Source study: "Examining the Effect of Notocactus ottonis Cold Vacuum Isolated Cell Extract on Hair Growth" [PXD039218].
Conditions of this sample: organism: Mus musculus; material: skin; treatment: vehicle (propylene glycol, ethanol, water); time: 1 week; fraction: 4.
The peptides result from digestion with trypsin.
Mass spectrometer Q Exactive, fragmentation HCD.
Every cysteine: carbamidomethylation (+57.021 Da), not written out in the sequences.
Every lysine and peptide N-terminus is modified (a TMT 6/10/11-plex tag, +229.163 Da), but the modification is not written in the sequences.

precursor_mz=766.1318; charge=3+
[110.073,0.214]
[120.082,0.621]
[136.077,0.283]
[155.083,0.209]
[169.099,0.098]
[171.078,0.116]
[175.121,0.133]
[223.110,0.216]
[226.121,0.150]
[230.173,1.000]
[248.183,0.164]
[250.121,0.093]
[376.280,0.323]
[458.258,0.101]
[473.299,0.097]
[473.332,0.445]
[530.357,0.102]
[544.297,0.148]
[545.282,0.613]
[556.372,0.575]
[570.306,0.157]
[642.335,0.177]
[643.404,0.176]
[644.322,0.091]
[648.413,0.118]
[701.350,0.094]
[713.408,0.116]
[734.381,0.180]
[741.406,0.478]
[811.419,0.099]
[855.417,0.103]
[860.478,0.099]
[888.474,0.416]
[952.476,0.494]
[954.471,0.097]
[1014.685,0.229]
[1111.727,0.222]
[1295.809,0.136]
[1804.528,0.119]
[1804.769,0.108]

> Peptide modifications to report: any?
Negative.

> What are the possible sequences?
1) AEDPVFLPSPPSKPK (0.99)

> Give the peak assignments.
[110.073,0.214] [none]
[120.082,0.621] [immonium F]
[136.077,0.283] [none]
[155.083,0.209] [none]
[169.099,0.098] [none]
[171.078,0.116] [none]
[175.121,0.133] [none]
[223.110,0.216] [none]
[226.121,0.150] [none]
[230.173,1.000] [whole tag]
[248.183,0.164] [none]
[250.121,0.093] [none]
[376.280,0.323] [y1]
[458.258,0.101] [none]
[473.299,0.097] [none]
[473.332,0.445] [y2]
[530.357,0.102] [none]
[544.297,0.148] [none]
[545.282,0.613] [b3]
[556.372,0.575] [y6 2+]
[570.306,0.157] [none]
[642.335,0.177] [b4]
[643.404,0.176] [none]
[644.322,0.091] [none]
[648.413,0.118] [y8 2+]
[701.350,0.094] [none]
[713.408,0.116] [a5]
[734.381,0.180] [none]
[741.406,0.478] [b5]
[811.419,0.099] [none]
[855.417,0.103] [none]
[860.478,0.099] [a6]
[888.474,0.416] [b6]
[952.476,0.494] [none]
[954.471,0.097] [none]
[1014.685,0.229] [y5]
[1111.727,0.222] [y6]
[1295.809,0.136] [y8]
[1804.528,0.119] [none]
[1804.769,0.108] [none]

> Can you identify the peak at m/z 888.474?
The ion observed at m/z 888.474 is b6. It represents the first 6 residues (AEDPVF), charge 1+.

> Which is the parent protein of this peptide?
Titin (Ttn, A2ASS6, Mus musculus), residues 27866 to 27880.

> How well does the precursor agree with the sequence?
m/z calculated: 766.1222. Resulting error: +12.6 ppm.

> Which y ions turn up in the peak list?
y1, y2, y5, y6 and y8.